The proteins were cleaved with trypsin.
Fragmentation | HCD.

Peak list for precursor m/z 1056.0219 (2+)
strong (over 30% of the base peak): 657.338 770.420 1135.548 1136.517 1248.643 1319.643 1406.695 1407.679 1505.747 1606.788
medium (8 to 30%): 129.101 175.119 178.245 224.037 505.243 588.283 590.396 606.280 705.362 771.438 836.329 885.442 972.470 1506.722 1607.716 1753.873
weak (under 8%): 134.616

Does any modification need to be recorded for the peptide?
No.

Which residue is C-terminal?
Arginine (R)

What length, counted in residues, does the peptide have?
18 residues.

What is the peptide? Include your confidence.
NDKFTVSAIYSDLPQQER (confident)

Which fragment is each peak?
ion	m/z
y1	175.12
b4	505.24
b5-H2O	588.28
b5	606.28
y5	657.34
b6	705.36
y6	770.42
y7	885.44
y8	972.47
y9	1135.55
y10	1248.64
y11	1319.64
y12	1406.70
y13	1505.75
y14	1606.79
y15	1753.87

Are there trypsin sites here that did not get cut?
1 found, after K3.

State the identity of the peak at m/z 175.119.
At m/z 175.119: y1, corresponding to the last residue (R), charge 1+.